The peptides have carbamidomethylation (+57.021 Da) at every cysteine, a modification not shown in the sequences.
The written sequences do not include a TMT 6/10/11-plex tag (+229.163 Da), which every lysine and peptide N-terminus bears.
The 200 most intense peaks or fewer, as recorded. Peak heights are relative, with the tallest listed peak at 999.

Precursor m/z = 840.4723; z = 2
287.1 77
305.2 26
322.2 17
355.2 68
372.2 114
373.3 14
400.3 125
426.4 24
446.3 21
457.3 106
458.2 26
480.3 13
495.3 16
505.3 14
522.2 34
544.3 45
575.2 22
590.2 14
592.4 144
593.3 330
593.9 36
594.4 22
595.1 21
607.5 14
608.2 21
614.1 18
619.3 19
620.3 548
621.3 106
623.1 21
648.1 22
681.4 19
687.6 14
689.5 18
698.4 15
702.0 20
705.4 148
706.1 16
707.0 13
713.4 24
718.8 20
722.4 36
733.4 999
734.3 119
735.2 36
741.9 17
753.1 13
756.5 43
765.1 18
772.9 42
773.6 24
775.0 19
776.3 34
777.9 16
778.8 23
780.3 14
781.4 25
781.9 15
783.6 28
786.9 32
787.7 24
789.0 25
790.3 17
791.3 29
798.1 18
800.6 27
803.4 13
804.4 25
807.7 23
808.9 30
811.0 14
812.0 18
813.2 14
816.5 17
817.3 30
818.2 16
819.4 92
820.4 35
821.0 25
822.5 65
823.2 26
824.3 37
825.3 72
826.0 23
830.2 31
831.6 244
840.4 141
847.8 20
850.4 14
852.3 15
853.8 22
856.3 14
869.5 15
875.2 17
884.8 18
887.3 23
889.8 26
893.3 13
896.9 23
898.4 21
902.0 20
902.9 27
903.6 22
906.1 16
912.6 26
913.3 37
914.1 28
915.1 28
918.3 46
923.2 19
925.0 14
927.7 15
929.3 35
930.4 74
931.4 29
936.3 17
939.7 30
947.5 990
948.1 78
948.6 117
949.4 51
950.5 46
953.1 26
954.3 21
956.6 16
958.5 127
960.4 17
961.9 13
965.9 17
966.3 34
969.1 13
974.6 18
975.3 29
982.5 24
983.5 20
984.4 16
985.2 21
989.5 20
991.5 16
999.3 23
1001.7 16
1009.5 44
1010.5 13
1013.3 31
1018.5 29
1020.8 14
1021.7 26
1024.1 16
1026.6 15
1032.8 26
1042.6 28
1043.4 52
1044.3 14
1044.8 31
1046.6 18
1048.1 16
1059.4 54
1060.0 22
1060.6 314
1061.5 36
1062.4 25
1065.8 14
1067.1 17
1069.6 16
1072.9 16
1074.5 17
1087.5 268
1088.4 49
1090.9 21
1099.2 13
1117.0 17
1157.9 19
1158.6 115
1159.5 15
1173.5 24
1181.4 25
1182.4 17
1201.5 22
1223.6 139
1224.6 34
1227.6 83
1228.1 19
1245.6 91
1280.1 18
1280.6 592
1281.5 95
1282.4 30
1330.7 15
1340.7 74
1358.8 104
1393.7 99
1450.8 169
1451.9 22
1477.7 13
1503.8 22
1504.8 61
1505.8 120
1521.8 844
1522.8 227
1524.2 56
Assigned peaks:
| m/z | ion |
|---|---|
| 287.1 | b1 |
| 372.2 | a2 |
| 400.3 | b2 |
| 457.3 | b3 |
| 458.2 | b3 13C |
| 522.2 | y4 |
| 575.2 | y5-H2O |
| 592.4 | a4 |
| 593.3 | y5 |
| 620.3 | b4 |
| 621.3 | b4 13C |
| 705.4 | a5 |
| 722.4 | y6 |
| 733.4 | b5 |
| 734.3 | b5 13C |
| 831.6 | precursor-H2O(2+) |
| 947.5 | y8 |
| 958.5 | b7 |
| 1060.6 | y9 |
| 1061.5 | y9 13C |
| 1087.5 | b8 |
| 1088.4 | b8 13C |
| 1158.6 | b9 |
| 1159.5 | b9 13C |
| 1223.6 | y10 |
| 1224.6 | y10 13C |
| 1227.6 | b10-H2O |
| 1245.6 | b10 |
| 1280.6 | y11 |
| 1281.5 | y11 13C |
| 1340.7 | b11-H2O |
| 1358.8 | b11 |
| 1393.7 | y12 |
| 1505.8 | b12 |
Sequence: GIGYLPQEASIFR
Probability correct: 99%
Precursor mass error: +3.3 ppm
Backbone bonds with an ion: 11 of 12
Taxon: Escherichia coli
Neutral mass: 1678.930 Da

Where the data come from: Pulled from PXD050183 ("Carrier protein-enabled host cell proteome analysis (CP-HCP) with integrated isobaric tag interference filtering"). The analysed material came from Escherichia coli. The sample: strain: DH5-alpha; material: cell lysate digest; medium: LB broth. Protein digestion was performed with trypsin. Tandem mass spectra were obtained on Orbitrap Fusion by means of CID fragmentation. Expect fragment mass errors of up to 0.5 m/z.